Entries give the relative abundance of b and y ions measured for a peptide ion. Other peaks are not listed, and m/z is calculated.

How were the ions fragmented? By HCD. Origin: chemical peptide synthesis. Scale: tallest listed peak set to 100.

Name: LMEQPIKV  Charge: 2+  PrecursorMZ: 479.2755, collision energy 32
* 844.460 [59] = y7
* 713.419 [65] = y6
* 712.370 [3] = b6
* 599.286 [10] = b5
* 584.377 [8] = y5
* 502.233 [8] = b4
* 456.318 [100] = y4
* 422.733 [2] = y7²⁺
* 374.174 [10] = b3
* 359.265 [6] = y3
* 246.181 [69] = y2
* 245.132 [34] = b2
* 228.663 [1] = y4²⁺
* 118.086 [7] = y1

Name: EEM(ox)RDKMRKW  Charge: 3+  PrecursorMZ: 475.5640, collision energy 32
* 748.429 [12] = y5
* 677.256 [24] = b5
* 648.321 [39] = y9²⁺
* 620.334 [98] = y4
* 610.797 [86] = b9²⁺
* 583.800 [50] = y8²⁺
* 546.750 [14] = b8²⁺
* 510.282 [22] = y7²⁺
* 489.293 [26] = y3
* 432.231 [9] = y6²⁺
* 374.718 [100] = y5²⁺
* 333.192 [9] = y2
* 310.671 [12] = y4²⁺
* 259.092 [10] = b2
* 205.097 [16] = y1

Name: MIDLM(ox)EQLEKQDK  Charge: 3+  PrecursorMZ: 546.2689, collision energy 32
* 1164.557 [7] = y9
* 1017.521 [29] = y8
* 888.479 [17] = y7
* 760.420 [23] = y6
* 753.379 [41] = y12²⁺
* 696.837 [100] = y11²⁺
* 688.333 [8] = b11²⁺
* 647.336 [23] = y5
* 639.324 [35] = y10²⁺
* 582.782 [27] = y9²⁺
* 518.293 [22] = y4
* 509.264 [7] = y8²⁺
* 390.198 [10] = y3
* 360.159 [10] = b3
* 262.140 [14] = y2
* 245.132 [22] = b2
* 147.113 [21] = y1

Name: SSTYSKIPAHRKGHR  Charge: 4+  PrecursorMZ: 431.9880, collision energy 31
* 725.413 [7] = y12²⁺
* 654.309 [2] = b6
* 643.881 [39] = y11²⁺
* 600.365 [10] = y10²⁺
* 546.638 [13] = y14³⁺
* 536.318 [19] = y9²⁺
* 517.627 [21] = y13³⁺
* 497.294 [2] = y4
* 483.944 [22] = y12³⁺
* 479.776 [100] = y8²⁺
* 431.249 [10] = y7²⁺
* 429.590 [7] = y11³⁺
* 400.579 [2] = y10³⁺
* 395.731 [6] = y6²⁺
* 320.186 [17] = y8³⁺
* 175.119 [10] = y1
* 175.071 [8] = b2

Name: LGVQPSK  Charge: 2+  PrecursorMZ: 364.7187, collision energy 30
* 615.346 [66] = y6
* 558.325 [8] = y5
* 459.256 [6] = y4
* 331.198 [100] = y3
* 270.181 [3] = b3
* 234.145 [14] = y2
* 171.113 [13] = b2
* 147.113 [19] = y1

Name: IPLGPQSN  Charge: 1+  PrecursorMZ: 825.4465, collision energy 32
* 712.362 [100] = y7
* 693.393 [6] = b7
* 615.310 [11] = y6
* 606.361 [14] = b6
* 502.226 [62] = y5
* 478.302 [5] = b5
* 445.204 [62] = y4
* 381.250 [12] = b4
* 348.151 [7] = y3
* 211.144 [20] = b2
* 133.061 [3] = y1

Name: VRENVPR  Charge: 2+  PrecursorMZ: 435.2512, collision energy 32
* 695.383 [14] = b6
* 614.326 [100] = y5
* 598.331 [79] = b5
* 499.262 [40] = b4
* 485.283 [32] = y4
* 385.717 [15] = y6²⁺
* 371.240 [20] = y3
* 272.172 [45] = y2
* 256.177 [12] = b2
* 175.119 [45] = y1

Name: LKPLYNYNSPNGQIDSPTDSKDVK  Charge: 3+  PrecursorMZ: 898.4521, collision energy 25
* 1717.854 [2] = b15
* 1600.781 [4] = y15
* 1489.743 [2] = b13
* 1361.685 [4] = b12
* 1304.663 [4] = b11
* 1274.122 [2] = b23²⁺
* 1226.585 [100] = y22²⁺
* 1224.588 [11] = b22²⁺
* 1204.606 [15] = y11
* 1178.059 [4] = y21²⁺
* 1121.517 [13] = y20²⁺
* 1093.568 [13] = b9
* 1091.521 [36] = y10
* 1039.985 [11] = y19²⁺
* 1006.536 [2] = b8
* 982.963 [8] = y18²⁺
* 976.495 [23] = y9
* 902.947 [2] = b16²⁺
* 901.432 [8] = y17²⁺
* 889.463 [28] = y8
* 859.431 [4] = b15²⁺
* 844.410 [6] = y16²⁺
* 801.917 [9] = b14²⁺
* 800.894 [11] = y15²⁺
* 745.375 [8] = b13²⁺
* 695.346 [6] = y13²⁺
* 691.362 [4] = y6
* 681.346 [4] = b12²⁺
* 615.386 [4] = b5
* 602.806 [6] = y11²⁺
* 576.335 [11] = y5
* 546.264 [4] = y10²⁺
* 488.751 [9] = y9²⁺
* 445.235 [8] = y8²⁺
* 361.208 [4] = y3
* 246.181 [21] = y2
* 242.186 [42] = b2
* 147.113 [6] = y1

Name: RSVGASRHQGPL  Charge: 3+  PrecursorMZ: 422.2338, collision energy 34
* 714.401 [7] = b7
* 567.300 [1] = b11²⁺
* 558.299 [4] = b6
* 518.773 [100] = b10²⁺
* 490.263 [31] = b9²⁺
* 471.267 [4] = b5
* 426.233 [54] = b8²⁺
* 400.230 [8] = b4
* 357.704 [33] = b7²⁺
* 343.209 [2] = b3
* 286.176 [8] = y3
* 244.140 [2] = b2
* 229.155 [53] = y2

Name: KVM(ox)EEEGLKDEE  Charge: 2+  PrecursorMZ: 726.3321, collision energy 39
* 1077.458 [7] = y9
* 948.416 [13] = y8
* 932.439 [33] = b8
* 819.355 [33] = b7
* 762.334 [13] = b6
* 690.330 [27] = y6
* 652.806 [7] = b11²⁺
* 633.309 [27] = y5
* 588.284 [40] = b10²⁺
* 520.225 [100] = y4
* 504.249 [7] = b4
* 392.130 [7] = y3
* 375.206 [13] = b3
* 228.171 [27] = b2
* 148.060 [40] = y1

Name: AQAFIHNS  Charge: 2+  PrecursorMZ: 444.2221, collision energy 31
* 688.341 [40] = y6
* 617.304 [13] = y5
* 470.236 [21] = y4
* 357.152 [100] = y3
* 309.156 [2] = y5²⁺
* 271.140 [14] = b3
* 220.093 [9] = y2
* 200.103 [73] = b2
* 106.050 [2] = y1

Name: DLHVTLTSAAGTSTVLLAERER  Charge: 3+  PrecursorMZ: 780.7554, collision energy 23
* 988.045 [11] = y19²⁺
* 938.494 [21] = b9
* 887.987 [6] = y17²⁺
* 831.444 [9] = y16²⁺
* 780.921 [39] = y15²⁺
* 780.425 [100] = b7
* 737.405 [3] = y14²⁺
* 701.886 [2] = y13²⁺
* 679.377 [2] = b6
* 566.293 [3] = b5
* 465.246 [8] = b4
* 366.177 [9] = b3

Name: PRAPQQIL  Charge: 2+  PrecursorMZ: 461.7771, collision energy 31
* 825.494 [1] = y7
* 791.452 [10] = b7
* 678.368 [100] = b6
* 550.310 [58] = b5
* 422.251 [2] = b4
* 396.230 [4] = b7²⁺
* 339.688 [41] = b6²⁺
* 325.198 [8] = b3
* 275.658 [38] = b5²⁺
* 254.161 [11] = b2
* 245.186 [10] = y2
* 132.102 [14] = y1